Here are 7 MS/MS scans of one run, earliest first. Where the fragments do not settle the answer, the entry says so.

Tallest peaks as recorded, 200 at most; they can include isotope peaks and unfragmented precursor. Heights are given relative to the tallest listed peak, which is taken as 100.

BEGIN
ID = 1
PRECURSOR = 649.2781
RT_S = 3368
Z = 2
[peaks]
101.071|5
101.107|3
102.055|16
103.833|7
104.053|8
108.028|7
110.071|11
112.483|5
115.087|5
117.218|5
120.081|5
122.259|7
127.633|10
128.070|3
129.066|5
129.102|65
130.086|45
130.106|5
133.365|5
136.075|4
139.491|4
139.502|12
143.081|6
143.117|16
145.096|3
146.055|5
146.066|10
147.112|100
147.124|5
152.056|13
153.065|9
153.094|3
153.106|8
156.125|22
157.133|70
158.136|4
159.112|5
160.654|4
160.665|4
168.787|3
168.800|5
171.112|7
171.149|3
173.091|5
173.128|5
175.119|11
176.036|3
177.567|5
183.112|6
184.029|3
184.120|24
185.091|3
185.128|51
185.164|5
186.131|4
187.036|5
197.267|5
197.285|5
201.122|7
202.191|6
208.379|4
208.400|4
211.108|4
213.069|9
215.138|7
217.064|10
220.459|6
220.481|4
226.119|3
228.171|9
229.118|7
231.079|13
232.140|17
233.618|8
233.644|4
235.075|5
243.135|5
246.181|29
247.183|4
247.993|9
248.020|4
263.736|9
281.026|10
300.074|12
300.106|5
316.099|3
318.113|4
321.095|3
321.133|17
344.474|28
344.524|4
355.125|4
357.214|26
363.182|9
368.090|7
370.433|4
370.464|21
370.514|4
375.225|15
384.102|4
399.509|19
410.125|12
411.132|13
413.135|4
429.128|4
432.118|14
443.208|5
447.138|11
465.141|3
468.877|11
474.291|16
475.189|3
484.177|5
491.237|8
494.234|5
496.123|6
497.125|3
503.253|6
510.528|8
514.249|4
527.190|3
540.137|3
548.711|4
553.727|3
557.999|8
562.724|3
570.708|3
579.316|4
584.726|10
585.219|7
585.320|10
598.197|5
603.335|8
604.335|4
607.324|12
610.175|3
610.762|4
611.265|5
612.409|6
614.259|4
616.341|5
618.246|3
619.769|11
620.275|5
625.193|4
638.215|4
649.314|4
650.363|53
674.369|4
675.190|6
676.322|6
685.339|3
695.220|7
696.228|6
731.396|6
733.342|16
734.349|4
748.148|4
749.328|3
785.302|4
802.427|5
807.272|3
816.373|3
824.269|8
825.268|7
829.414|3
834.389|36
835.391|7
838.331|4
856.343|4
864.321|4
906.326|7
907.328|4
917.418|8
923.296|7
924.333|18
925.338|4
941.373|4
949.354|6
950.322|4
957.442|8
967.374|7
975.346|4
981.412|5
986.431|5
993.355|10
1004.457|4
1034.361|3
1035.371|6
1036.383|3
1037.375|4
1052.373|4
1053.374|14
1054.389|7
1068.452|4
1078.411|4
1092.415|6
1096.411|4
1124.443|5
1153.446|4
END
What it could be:
1) ALEEAGAEVEVK, carrying an iron(III) ion in place of three protons (+52.911 Da) at an undetermined site (prob. 0.90)
Peak annotations:
immonium K	101.107
immonium E	102.055
y1-H2O	129.102
y1-NH3	130.086
y1-H2O 13C	130.106
y1	147.112
a2	157.133
a2 13C	158.136
b2	185.128
b2 13C	186.131
y2-H2O	228.171
y2	246.181
y2 13C	247.183
y3-H2O	357.214
y3	375.225
y4	474.291
b4	496.123
b4 13C	497.125
y10-NH3++	548.711
y5-H2O	585.320
y5	603.335
y5 13C	604.335
y6	674.369
b7	695.220
b7 13C	696.228
y7	731.396
y8	802.427
b8	824.269
b8 13C	825.268
b10-H2O	1034.361
b10	1052.373
y10-NH3	1096.411

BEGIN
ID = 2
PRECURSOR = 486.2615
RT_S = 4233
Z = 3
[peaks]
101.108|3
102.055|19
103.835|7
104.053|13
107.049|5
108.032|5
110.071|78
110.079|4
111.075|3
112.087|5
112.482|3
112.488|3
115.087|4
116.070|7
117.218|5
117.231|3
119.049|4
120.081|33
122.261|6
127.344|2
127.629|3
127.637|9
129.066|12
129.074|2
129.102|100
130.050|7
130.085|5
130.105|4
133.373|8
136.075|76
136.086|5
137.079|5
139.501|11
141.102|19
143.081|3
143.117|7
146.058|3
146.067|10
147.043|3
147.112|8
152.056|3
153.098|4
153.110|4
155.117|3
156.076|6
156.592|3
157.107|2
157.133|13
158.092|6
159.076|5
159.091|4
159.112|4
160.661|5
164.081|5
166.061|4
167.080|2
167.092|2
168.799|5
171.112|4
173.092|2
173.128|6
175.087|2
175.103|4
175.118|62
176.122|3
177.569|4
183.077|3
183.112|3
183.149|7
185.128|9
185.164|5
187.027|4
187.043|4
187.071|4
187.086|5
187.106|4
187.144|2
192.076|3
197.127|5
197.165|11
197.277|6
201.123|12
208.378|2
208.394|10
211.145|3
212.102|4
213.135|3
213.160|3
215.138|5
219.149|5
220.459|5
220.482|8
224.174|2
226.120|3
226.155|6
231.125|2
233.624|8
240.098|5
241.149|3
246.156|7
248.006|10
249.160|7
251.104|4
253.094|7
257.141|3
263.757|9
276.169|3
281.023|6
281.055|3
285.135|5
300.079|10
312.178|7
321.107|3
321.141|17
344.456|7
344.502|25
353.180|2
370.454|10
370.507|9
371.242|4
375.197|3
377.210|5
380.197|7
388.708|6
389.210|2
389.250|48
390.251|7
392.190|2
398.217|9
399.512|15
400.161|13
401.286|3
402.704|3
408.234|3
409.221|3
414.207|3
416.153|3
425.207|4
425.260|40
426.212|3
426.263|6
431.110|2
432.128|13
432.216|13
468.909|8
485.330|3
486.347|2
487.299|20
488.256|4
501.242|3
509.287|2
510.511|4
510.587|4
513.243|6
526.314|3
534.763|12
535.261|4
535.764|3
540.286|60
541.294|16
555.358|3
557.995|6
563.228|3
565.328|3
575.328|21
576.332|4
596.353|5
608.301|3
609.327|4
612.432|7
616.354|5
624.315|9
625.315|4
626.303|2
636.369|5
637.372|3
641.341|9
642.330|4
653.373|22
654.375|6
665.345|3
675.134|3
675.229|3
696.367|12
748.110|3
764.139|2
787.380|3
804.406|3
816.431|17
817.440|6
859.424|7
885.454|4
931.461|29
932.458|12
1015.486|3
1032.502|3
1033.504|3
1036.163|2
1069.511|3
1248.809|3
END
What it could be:
1) KLFHDYLDLHR (prob. 0.99)
Mods: none; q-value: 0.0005; Peptide ends: one end was not made by the enzyme
Peak annotations:
a1	101.108
immonium H	110.071
immonium H 13C	111.075
immonium R-NH3	112.087
immonium F	120.081
immonium Y	136.075
immonium Y 13C	137.079
y2++	156.592
y1-H2O	157.107
y1-NH3	158.092
y1	175.118
y1 13C	176.122
y3++	213.135
b2-H2O	224.174
HD internal	253.094
FH-CO internal	257.141
FH internal	285.135
y2	312.178
b3-H2O	371.242
b3	389.250
b3 13C	390.251
LFH internal	398.217
FHD internal	400.161
b6++	402.704
y3-NH3	408.234
HDY internal	416.153
y3	425.260
y3 13C	426.263
b4-NH3	509.287
LFHD internal	513.243
b4	526.314
y8++	534.763
y8++ 13C	535.261
y8++ 13C2	535.764
y4	540.286
y4 13C	541.294
y9++	608.301
b5-NH3	624.315
b5-NH3 13C	625.315
b5	641.341
y5	653.373
y5 13C	654.375
b6-NH3	787.380
b6	804.406
y6	816.431
y6 13C	817.440
y7	931.461
y7 13C	932.458
b8-NH3	1015.486
b8	1032.502
b8 13C	1033.504

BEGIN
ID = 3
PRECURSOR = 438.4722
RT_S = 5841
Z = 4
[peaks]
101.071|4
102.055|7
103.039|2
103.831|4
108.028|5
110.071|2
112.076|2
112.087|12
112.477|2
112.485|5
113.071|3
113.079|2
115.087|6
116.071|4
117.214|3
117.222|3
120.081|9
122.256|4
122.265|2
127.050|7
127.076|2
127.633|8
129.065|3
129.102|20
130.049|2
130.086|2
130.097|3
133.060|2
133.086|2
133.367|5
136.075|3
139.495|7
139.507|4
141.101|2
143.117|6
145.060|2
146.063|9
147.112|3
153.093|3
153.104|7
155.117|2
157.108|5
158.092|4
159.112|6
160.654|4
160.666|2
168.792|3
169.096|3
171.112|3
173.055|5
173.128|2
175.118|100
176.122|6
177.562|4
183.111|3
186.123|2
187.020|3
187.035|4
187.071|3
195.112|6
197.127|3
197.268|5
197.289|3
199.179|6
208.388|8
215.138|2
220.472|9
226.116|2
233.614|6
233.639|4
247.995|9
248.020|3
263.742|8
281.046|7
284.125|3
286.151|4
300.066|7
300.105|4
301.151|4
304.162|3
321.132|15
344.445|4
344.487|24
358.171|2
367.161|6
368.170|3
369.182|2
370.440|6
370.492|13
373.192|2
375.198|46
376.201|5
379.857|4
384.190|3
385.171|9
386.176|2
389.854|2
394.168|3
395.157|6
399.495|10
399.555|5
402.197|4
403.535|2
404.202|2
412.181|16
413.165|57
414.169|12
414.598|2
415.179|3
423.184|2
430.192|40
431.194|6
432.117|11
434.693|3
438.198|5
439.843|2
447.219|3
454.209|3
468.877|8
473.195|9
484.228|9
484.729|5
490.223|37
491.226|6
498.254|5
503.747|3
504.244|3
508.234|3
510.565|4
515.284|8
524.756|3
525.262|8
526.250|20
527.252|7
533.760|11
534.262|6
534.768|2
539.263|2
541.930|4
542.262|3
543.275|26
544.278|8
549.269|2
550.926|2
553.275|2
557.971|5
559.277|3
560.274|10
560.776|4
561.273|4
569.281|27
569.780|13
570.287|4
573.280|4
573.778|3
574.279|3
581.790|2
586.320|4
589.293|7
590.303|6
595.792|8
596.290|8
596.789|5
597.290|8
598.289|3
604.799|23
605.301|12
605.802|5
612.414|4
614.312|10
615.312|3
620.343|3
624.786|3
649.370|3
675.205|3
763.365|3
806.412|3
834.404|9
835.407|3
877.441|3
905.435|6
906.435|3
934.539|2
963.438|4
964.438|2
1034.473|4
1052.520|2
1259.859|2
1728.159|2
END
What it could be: unknown

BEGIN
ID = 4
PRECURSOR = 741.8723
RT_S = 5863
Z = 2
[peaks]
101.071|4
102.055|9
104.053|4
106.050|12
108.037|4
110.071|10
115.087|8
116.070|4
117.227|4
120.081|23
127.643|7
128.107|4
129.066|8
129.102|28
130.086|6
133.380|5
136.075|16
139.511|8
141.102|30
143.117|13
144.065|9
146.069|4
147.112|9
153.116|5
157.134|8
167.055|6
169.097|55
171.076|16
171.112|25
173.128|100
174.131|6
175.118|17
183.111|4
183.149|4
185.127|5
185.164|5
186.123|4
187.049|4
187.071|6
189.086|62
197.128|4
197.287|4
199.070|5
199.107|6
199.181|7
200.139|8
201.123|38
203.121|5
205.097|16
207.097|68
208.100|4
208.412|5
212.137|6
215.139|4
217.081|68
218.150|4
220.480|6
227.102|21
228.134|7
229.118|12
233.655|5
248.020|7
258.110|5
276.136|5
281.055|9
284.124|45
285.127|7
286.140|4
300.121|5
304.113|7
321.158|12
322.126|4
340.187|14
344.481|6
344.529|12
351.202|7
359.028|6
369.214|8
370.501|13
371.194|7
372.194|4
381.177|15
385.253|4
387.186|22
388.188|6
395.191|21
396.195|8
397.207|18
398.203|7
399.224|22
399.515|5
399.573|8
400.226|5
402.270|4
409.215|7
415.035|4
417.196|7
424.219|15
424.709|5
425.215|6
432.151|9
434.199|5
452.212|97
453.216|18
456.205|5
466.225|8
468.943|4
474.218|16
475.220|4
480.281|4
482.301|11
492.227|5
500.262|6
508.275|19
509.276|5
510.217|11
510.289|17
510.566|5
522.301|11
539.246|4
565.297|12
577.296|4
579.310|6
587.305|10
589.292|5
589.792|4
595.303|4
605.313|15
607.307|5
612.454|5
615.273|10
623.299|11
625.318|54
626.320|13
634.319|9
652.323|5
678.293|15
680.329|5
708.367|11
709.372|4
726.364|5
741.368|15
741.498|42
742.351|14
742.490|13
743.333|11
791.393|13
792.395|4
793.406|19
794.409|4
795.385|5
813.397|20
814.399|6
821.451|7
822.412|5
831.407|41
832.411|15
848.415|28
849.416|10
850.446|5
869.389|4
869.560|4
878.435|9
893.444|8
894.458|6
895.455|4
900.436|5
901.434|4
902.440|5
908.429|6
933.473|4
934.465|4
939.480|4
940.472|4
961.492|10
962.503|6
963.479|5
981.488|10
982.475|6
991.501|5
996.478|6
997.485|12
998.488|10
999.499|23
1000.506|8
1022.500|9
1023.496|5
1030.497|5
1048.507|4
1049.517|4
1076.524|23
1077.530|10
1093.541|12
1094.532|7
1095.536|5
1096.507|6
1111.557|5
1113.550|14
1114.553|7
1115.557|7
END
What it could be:
1) SIPADPAPELGLDTS (prob. 0.99)
Mods: none; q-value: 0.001; Peptide ends: one end was not made by the enzyme
Peak annotations:
immonium E	102.055
y1	106.050
a2	173.128
a2 13C	174.131
b2-H2O	183.111
y2-H2O	189.086
b2	201.123
y2	207.097
y2 13C	208.100
PAD internal	284.124
PAD internal 13C	285.127
GLD internal	286.140
y3-H2O	304.113
y3	322.126
PEL internal	340.187
b4-H2O	351.202
b4	369.214
PADP internal	381.177
GLDT internal	387.186
GLDT internal 13C	388.188
PAPE internal	395.191
PAPE internal 13C	396.195
IPAD internal	397.207
LGLD internal	399.224
LGLD internal 13C	400.226
y4-H2O	417.196
PADPA internal	452.212
PADPA internal 13C	453.216
b5-H2O	466.225
y5-H2O	474.218
y5-H2O 13C	475.220
y5	492.227
PAPEL internal	508.275
PAPEL internal 13C	509.276
PELGL internal	510.289
PAPELG internal	565.297
y6-H2O	587.305
y6	605.313
PELGLD internal	625.318
PELGLD internal 13C	626.320
b7-H2O	634.319
b7	652.323
y8-H2O	813.397
y8-H2O 13C	814.399
y8	831.407
y8 13C	832.411
b9	878.435
y9	902.440
y10-H2O	981.488
b10	991.501
y10	999.499
y10 13C	1000.506
y11-H2O	1096.507

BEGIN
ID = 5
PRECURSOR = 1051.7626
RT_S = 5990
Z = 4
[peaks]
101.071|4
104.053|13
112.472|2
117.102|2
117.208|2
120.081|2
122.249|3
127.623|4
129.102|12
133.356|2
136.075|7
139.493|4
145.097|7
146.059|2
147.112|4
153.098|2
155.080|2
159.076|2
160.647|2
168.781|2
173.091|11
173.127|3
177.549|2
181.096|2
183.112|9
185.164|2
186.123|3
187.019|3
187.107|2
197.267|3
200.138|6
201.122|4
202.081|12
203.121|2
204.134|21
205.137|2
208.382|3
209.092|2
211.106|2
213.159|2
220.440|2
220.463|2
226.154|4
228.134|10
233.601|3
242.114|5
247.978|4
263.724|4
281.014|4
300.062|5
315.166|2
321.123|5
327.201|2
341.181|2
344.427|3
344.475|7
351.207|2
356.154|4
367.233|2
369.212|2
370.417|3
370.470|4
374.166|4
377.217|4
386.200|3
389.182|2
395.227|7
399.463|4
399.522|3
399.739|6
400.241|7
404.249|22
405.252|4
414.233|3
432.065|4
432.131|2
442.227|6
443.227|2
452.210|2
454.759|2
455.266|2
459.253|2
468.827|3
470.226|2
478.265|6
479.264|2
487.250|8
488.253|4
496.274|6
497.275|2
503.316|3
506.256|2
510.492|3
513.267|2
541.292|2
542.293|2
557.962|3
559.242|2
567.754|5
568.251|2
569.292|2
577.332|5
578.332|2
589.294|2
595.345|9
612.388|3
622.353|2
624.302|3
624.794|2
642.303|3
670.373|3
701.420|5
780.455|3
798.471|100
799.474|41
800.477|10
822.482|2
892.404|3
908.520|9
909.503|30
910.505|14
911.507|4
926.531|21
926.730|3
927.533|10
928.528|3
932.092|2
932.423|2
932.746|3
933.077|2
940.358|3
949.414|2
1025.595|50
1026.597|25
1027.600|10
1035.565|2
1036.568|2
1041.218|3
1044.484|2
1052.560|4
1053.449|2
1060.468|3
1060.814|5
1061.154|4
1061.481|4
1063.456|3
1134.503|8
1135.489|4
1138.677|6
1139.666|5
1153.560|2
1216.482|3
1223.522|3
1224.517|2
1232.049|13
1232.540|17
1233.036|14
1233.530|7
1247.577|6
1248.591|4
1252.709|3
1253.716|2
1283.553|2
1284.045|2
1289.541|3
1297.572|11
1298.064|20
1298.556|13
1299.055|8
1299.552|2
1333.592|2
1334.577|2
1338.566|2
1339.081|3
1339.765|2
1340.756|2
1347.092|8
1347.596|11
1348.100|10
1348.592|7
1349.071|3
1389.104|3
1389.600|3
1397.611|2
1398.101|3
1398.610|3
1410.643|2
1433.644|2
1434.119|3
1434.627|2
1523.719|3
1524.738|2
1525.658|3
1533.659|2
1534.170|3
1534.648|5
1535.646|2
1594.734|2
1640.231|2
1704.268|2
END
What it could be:
1) KPTDAESYGNAIYIANHQNN[-17.0265]YDMVTASNIVQPPTVTVGK (prob. 0.25)
2) KPTDAESYGNAIYIAN[-17.0265]HQNNYDMVTASNIVQPPTVTVGK (prob. 0.25)
3) KPTDAESYGNAIYIANHQN[-17.0265]NYDMVTASNIVQPPTVTVGK (prob. 0.25)
The site of the modification is ambiguous.
Peak annotations (top candidate):
immonium Q	101.071
immonium M	104.053
y1-H2O	129.102
immonium Y	136.075
TA-CO internal	145.097
y1	147.112
TA-H2O internal	155.080
AS internal	159.076
TA internal	173.091
VT-CO internal	173.127
VT-H2O internal	183.112
IV-CO internal	185.164
y2-H2O	186.123
y2-NH3	187.107
NI-CO internal	200.138
VT internal	201.122
SN internal	202.081
y2	204.134
y2 13C	205.137
IV internal	213.159
b2	226.154
NI internal	228.134
SNI internal	315.166
b3	327.201
y7++	351.207
TASN internal	374.166
ASNI internal	386.200
PPTV internal	395.227
y8++	399.739
y4	404.249
y4 13C	405.252
a4	414.233
b4	442.227
b4 13C	443.227
y9-H2O++	454.759
PPTVT internal	496.274
PPTVT internal 13C	497.275
y5	503.316
b5	513.267
b11-NH3++	559.242
b11++	567.754
b11++ 13C	568.251
PPTVTV internal	595.345
b12++	624.302
b6	642.303
y13++	670.373
y7	701.420
y8-H2O	780.455
y8	798.471
y8 13C	799.474
y8 13C2	800.477
b8	892.404
y9-H2O	908.520
y9-NH3	909.503
y9-NH3 13C	910.505
y9-NH3 13C2	911.507
y9	926.531
y9 13C	927.533
y9 13C2	928.528
b25+++	932.092
b25+++ 13C	932.423
b9	949.414
y10	1025.595
y10 13C	1026.597
y10 13C2	1027.600
b19++	1044.484
b29+++	1060.468
b10	1063.456
b11	1134.503
y11	1138.677
b22-NH3++	1223.522
b22++	1232.049
b22++ 13C	1232.540
b22++ 13C2	1233.036
b22++ 13C3	1233.530
b12	1247.577
b12 13C	1248.591
y12	1252.709
y12 13C	1253.716
b23++	1297.572
b23++ 13C	1298.064
b23++ 13C2	1298.556
b23++ 13C3	1299.055
b24-NH3++	1338.566
y13	1339.765
b24++	1347.092
b24++ 13C	1347.596
b24++ 13C2	1348.100
b24++ 13C3	1348.592
b25-NH3++	1389.104
b25-NH3++ 13C	1389.600
b25++	1397.611
b25++ 13C	1398.101
b25++ 13C2	1398.610
b13	1410.643
b14	1523.719
b28++	1533.659
b28++ 13C	1534.170

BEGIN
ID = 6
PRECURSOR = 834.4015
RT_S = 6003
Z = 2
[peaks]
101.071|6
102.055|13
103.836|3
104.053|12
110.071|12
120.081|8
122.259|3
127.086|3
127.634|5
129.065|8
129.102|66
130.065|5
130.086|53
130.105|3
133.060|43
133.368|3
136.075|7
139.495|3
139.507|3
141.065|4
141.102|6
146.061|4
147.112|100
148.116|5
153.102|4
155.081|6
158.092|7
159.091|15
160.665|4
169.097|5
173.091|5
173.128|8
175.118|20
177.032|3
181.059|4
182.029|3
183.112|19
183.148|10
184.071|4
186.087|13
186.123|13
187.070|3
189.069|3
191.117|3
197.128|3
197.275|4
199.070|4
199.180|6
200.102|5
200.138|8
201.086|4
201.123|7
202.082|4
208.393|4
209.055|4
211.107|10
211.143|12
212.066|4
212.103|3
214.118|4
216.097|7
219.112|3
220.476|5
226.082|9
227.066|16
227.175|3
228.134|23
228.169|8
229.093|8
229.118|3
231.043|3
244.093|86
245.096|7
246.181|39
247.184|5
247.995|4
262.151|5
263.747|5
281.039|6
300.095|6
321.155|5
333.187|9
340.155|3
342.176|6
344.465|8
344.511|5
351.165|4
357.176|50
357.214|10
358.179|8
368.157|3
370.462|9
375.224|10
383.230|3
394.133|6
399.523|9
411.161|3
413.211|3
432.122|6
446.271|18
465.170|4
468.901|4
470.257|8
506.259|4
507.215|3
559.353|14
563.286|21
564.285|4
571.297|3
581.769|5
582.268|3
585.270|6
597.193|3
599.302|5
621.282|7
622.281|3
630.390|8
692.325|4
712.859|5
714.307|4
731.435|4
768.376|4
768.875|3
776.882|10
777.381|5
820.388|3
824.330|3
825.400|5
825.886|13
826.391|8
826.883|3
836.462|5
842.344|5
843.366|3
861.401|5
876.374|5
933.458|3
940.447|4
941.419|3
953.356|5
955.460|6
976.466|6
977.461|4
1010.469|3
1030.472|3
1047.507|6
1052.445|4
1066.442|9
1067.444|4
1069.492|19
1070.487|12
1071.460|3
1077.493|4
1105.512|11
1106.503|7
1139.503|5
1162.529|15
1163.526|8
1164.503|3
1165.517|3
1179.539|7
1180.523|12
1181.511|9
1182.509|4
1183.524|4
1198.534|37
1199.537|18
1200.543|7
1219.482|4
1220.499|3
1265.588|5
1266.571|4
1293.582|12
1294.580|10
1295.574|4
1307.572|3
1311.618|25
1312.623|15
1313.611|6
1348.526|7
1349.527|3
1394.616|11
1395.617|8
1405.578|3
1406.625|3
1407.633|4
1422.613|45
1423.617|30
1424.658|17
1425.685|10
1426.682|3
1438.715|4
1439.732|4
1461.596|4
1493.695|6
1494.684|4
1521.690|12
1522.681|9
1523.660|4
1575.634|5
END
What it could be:
1) DQLLENLQEGMEVK with a sodium ion in place of a proton (+21.982 Da) (unlocalised) (prob. 0.90)
Peak annotations:
immonium Q	101.071
immonium E	102.055
immonium M	104.053
y1-H2O	129.102
y1-NH3	130.086
y1-H2O 13C	130.105
y1	147.112
y1 13C	148.116
EG internal	187.070
GM internal	189.069
LL-CO internal	199.180
NL-CO internal	200.138
EV-CO internal	201.123
EV-H2O internal	211.107
a2	216.097
b2-H2O	226.082
b2-NH3	227.066
LL internal	227.175
NL internal	228.134
y2-H2O	228.169
EV internal	229.118
b2	244.093
b2 13C	245.096
y2	246.181
y2 13C	247.184
b3-NH3	340.155
b3	357.176
y3-H2O	357.214
b3 13C	358.179
y3	375.224
b4	470.257
y4	506.259
E[+21.9819]NLQ internal	507.215
y5	563.286
y5 13C	564.285
b5	621.282
b5 13C	622.281
y6	692.325
y12++	712.859
y13-NH3++	768.376
y13-NH3++ 13C	768.875
y13++	776.882
y13++ 13C	777.381
y7	820.388
precursor-H2O++	825.400
precursor-NH3++	825.886
precursor-NH3++ 13C	826.391
y8	933.458
b8	976.466
b8 13C	977.461
y9-NH3	1030.472
y9	1047.507
b9	1105.512
b10	1162.529
b10 13C	1163.526
y10-H2O	1180.523
y10-NH3	1181.511
y10-NH3 13C	1182.509
y10	1198.534
y10 13C	1199.537
y10 13C2	1200.543
b11	1293.582
b11 13C	1294.580
b11 13C2	1295.574
y11	1311.618
y11 13C	1312.623
a12	1394.616
a12 13C	1395.617
b12-NH3	1405.578
b12	1422.613
b12 13C	1423.617
a13	1493.695
b13	1521.690
b13 13C	1522.681

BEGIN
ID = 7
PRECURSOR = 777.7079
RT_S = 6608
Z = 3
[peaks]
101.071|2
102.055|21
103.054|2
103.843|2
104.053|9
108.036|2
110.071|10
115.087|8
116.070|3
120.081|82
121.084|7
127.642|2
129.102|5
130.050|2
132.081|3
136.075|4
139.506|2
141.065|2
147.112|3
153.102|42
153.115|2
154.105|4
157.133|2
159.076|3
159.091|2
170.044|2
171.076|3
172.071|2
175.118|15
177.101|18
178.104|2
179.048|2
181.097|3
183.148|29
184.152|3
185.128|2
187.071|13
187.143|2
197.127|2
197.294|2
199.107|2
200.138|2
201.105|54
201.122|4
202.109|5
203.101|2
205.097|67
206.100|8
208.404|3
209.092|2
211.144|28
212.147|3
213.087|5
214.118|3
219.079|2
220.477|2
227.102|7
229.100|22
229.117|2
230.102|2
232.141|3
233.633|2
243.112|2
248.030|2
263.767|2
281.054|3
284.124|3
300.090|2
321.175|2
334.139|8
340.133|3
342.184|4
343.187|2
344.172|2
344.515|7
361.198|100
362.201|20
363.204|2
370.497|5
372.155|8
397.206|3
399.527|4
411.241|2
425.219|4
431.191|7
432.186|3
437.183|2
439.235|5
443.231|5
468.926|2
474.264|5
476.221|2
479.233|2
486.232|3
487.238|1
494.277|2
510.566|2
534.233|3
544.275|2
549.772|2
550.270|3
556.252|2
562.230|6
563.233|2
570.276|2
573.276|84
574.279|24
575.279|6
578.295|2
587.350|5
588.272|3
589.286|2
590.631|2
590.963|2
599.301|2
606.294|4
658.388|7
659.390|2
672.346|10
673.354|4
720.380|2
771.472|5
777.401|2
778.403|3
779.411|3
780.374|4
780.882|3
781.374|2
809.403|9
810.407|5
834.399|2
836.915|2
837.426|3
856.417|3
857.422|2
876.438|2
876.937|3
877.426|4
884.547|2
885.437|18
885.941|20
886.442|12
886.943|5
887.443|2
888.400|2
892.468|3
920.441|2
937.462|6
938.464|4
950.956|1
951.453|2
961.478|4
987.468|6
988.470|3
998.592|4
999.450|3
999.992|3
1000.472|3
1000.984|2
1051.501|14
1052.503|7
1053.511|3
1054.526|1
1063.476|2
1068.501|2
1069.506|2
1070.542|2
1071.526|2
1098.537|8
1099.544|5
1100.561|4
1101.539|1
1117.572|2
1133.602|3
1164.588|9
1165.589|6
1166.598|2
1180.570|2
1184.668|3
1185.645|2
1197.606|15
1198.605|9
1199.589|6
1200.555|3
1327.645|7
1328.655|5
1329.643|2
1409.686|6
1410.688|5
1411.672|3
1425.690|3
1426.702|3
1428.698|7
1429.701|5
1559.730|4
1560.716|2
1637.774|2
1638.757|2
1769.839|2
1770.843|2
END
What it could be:
1) FGEPMPLMTYLNQHVPDWR (prob. 0.99)
Mods: none; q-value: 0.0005; Peptide ends: one end was not made by the enzyme
Peak annotations:
immonium Q	101.071
immonium E	102.055
immonium M	104.053
immonium H	110.071
immonium F	120.081
immonium F 13C	121.084
immonium Y	136.075
GE-CO internal	159.076
immonium W	159.091
y1	175.118
a2	177.101
a2 13C	178.104
PL-CO internal	183.148
PL-CO internal 13C	184.152
GE internal	187.071
VP internal	197.127
EP-CO internal	199.107
PM-CO internal	201.105
PM-CO internal 13C	202.109
b2	205.097
b2 13C	206.100
EP-H2O internal	209.092
PL internal	211.144
PL internal 13C	212.147
PD internal	213.087
EP internal	227.102
PM internal	229.100
PM internal 13C	230.102
GEP internal	284.124
b3	334.139
MPL internal	342.184
y2-H2O	343.187
y2-NH3	344.172
y2	361.198
y2 13C	362.201
y2 13C2	363.204
b4	431.191
PMPL internal	439.235
PLMT internal	443.231
y3	476.221
NQHV internal	479.233
a5	534.233
y4-NH3	556.252
b5	562.230
b5 13C	563.233
PMPLM internal	570.276
y4	573.276
y4 13C	574.279
y4 13C2	575.279
PLMTY internal	606.294
y5	672.346
y5 13C	673.354
y12++	780.374
y12++ 13C	780.882
y6	809.403
y6 13C	810.407
y13++	836.915
y14-H2O++	876.438
y14-NH3++	876.937
y14++	885.437
y14++ 13C	885.941
y14++ 13C2	886.442
y14++ 13C3	886.943
y7-NH3	920.441
y7	937.462
y7 13C	938.464
y15++	950.956
y15++ 13C	951.453
y8	1051.501
y8 13C	1052.503
y8 13C2	1053.511
y9	1164.588
y9 13C	1165.589
y9 13C2	1166.598
y10	1327.645
y10 13C	1328.655
y11-NH3	1411.672
y11	1428.698
y11 13C	1429.701
y12	1559.730

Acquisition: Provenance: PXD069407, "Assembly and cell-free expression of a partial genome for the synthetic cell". Sample details: material: cell-free expression reaction (PURE system); time: 16 h at 37 °C; extract: tryptic digest. Enzymatic digestion was performed using trypsin. Mass spectrometer used: Q Exactive.